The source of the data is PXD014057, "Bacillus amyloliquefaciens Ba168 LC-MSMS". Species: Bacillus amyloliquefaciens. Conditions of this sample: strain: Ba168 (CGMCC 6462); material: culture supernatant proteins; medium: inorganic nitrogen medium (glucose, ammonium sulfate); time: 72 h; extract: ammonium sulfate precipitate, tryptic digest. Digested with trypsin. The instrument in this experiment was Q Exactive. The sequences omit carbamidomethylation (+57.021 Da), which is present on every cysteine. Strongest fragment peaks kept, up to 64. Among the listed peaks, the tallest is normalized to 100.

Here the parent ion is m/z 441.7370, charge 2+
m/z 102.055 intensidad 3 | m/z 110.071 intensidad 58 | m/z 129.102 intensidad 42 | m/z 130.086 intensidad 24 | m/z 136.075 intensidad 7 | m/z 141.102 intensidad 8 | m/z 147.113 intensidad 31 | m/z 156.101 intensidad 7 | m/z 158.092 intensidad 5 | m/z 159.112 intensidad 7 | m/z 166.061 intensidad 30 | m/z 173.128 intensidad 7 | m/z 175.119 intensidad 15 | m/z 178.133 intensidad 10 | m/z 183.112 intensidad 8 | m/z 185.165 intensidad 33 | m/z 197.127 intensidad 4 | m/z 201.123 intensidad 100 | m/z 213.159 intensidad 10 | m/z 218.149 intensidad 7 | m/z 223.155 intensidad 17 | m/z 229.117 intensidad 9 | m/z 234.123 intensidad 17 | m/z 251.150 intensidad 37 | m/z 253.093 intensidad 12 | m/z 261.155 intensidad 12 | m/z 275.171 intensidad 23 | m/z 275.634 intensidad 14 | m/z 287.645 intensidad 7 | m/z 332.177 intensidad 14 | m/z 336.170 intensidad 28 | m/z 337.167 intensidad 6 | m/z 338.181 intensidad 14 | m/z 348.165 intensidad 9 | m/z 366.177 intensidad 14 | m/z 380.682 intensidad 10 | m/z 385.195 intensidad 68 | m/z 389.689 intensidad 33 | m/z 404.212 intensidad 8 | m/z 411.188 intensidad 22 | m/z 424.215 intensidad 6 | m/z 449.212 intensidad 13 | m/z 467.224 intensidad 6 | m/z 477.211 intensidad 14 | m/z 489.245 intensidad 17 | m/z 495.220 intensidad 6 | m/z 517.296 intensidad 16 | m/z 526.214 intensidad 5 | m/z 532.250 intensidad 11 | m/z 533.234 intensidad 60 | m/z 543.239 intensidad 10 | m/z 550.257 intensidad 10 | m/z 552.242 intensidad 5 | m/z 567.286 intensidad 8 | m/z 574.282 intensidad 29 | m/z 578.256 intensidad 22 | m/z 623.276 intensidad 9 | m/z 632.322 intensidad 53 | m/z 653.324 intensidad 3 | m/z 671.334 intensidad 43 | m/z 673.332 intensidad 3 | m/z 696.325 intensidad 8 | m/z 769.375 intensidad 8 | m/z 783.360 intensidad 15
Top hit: LHDLEGAK (confidence 99%)
Modified residues: none
Chemical formula: C38H63N11O13
Monoisotopic mass: 881.4607 Da
Intensity explained: 48%
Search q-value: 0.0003
Observed mass: 881.459 Da
Order taken from the database: none
Matched peaks:
147.113	y1
218.149	y2
275.171	y3
404.212	y4
517.296	y5
632.322	y6
769.375	y7
385.195	y7^2
251.150	b2
366.177	b3
129.102	y1-H2O
130.086	y1-NH3
201.123	y2-NH3
348.165	b3-H2O
223.155	a2
338.181	a3
229.117	internal DL
253.093	internal HD
495.220	internal HDLE
102.055	imm(E)
110.071	imm(H)